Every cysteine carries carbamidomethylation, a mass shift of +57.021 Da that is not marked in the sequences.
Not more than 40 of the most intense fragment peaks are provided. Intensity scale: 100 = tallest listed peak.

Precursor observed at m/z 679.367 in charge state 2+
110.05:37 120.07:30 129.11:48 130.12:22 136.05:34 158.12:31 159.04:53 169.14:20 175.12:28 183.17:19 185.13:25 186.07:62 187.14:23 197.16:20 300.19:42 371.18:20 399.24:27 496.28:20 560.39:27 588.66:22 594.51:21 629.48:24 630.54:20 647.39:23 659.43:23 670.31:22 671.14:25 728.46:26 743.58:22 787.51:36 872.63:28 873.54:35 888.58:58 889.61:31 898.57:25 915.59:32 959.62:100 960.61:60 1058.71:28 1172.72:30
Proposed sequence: NANVACVLEVLR
Match confidence: high
Modified residues: only the fixed ones; Calculated mass: 1356.7184 Da; Matched intensity: 48%; Bond coverage: 7 of 11; Taxon: Toxoplasma gondii
Identified fragments: a2 158.12, b2-NH3 169.14, y1 175.12, b2 186.07, b3 300.19, a4 371.18, b4 399.24, y5 629.48, precursor-H2O^2 670.31, y6 728.46, y7 888.58, y7+i 889.61, y8 959.62, y8+i 960.61, y9 1058.71, y10 1172.72

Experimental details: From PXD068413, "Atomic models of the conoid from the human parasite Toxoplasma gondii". Sampled organism(s): Toxoplasma gondii. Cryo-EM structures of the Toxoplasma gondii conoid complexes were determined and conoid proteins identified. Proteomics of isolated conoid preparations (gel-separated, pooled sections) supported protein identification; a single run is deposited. The protease used was trypsin. Data acquired on Orbitrap Eclipse. MS2 resolution: low (0.5 m/z tolerance).